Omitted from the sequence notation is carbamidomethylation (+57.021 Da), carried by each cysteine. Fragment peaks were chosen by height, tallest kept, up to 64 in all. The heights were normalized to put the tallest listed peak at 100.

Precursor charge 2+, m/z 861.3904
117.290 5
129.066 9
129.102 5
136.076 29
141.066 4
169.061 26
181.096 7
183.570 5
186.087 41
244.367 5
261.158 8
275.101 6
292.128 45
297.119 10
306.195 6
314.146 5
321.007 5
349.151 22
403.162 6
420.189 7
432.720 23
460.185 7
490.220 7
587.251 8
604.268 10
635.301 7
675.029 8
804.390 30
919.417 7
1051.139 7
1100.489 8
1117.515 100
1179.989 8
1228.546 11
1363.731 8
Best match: GQYQQPTDSLNNDNK
How sure: 0.99
Monoisotopic mass: 1720.7653 Da | Error: +0.6 ppm | Backbone bonds with an ion: 8 of 14 | Source protein: Ubiquitin carboxyl-terminal hydrolase 22 (USP22, Q9UPT9) | Location: 448-462 | Taxon: Homo sapiens | Neutral mass: 1720.766 Da
Matched peaks: y2 at 261.16, y4 at 490.22, y5 at 604.27, y7 at 804.39, y8 at 919.42, y10 at 1117.52, b2 at 186.09, b3 at 349.15, y1-H2O at 129.10, y11-NH3 at 1228.55, b2-NH3 at 169.06, b4-NH3 at 460.19, b5-H2O at 587.25, b10-H2O at 1100.49, internal QY at 292.13, internal QYQ at 420.19, Imm-Y at 136.08

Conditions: Organism: Homo sapiens. Precursors were fragmented using HCD.